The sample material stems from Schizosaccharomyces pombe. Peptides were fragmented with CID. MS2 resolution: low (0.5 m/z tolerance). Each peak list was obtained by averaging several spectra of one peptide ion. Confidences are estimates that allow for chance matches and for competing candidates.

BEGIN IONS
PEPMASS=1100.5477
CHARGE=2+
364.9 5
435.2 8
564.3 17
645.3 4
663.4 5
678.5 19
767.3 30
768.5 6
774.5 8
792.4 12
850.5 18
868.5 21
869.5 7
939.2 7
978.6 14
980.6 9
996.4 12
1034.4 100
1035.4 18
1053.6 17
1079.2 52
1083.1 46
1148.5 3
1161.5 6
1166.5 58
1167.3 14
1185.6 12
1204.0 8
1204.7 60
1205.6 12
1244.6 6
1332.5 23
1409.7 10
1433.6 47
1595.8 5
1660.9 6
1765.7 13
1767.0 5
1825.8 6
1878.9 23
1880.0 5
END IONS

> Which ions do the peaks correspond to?
y3: 435.2
y4: 564.3
y5: 678.5
b7: 767.3
b8-H2O: 850.5
b8: 868.5
b8 13C: 869.5
b9-H2O: 978.6
b9: 996.4
y8: 1034.4
b10: 1053.6
b11-H2O: 1148.5
b11: 1166.5
b11 13C: 1167.3
y10: 1204.7
y10 13C: 1205.6
y11: 1332.5
b13: 1409.7
y12: 1433.6
y14: 1660.9
b16: 1765.7
b17: 1878.9
b17 13C: 1880.0

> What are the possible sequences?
{"Q[-17.0265]GEIENLTQGINELNEIFR": 0.99}

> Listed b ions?
b7, b8, b9, b10, b11, b13, b16 and b17.

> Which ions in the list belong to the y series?
y3, y4, y5, y8, y10, y11, y12 and y14.

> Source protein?
Syntaxin pep12 (pep12, O94651), residues 176 to 194.

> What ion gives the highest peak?
The peak at m/z 1034.4 is the ion y8, which here means the last 8 residues (NELNEIFR), charge 1+.